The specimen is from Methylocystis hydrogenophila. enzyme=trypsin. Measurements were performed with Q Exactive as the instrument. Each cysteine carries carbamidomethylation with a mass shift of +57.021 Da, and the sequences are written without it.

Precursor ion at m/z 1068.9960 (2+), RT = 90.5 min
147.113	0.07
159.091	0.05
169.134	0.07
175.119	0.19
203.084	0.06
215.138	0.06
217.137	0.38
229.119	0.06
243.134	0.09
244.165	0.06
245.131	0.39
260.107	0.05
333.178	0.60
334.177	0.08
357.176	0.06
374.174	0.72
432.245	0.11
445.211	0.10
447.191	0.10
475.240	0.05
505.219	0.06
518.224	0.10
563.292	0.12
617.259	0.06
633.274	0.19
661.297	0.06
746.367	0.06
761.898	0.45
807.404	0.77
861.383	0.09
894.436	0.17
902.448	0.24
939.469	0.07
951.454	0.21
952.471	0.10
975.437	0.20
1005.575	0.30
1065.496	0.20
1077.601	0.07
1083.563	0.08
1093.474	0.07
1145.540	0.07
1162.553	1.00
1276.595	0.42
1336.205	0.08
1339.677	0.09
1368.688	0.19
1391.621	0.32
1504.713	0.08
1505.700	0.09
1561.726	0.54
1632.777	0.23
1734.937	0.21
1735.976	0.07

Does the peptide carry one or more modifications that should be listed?
No.

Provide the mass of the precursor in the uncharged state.
Mass (neutral) 2135.977 Da, computed as (m/z − 1.00728) × 2.

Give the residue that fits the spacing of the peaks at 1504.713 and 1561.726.
The step is 57.013; glycine (G) has residue mass 57.021 and matches it.

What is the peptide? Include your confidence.
MLEMAGLDNPNGSPFMVGEK
Confidence in the match: 0.99

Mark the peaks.
m/z 147.11: y1
m/z 333.18: y3
m/z 432.25: y4
m/z 563.29: y5
m/z 807.40: y7
m/z 894.44: y8
m/z 951.45: y9
m/z 1065.50: y10
m/z 1162.55: y11
m/z 1276.60: y12
m/z 1391.62: y13
m/z 1504.71: y14
m/z 1561.73: y15
m/z 1632.78: y16
m/z 245.13: b2
m/z 374.17: b3
m/z 505.22: b4
m/z 633.27: b6
m/z 746.37: b7
m/z 861.38: b8
m/z 975.44: b9
m/z 1145.54: y11-NH3
m/z 217.14: a2
m/z 203.08: int. MA
m/z 215.14: int. LE-CO
m/z 229.12: int. LD
m/z 243.13: int. LE
m/z 260.11: int. MAG
m/z 357.18: int. AGLD
m/z 445.21: int. LEMA
m/z 475.24: int. PFMV
m/z 661.30: int. PFMVGE

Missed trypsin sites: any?
Missed sites: 0.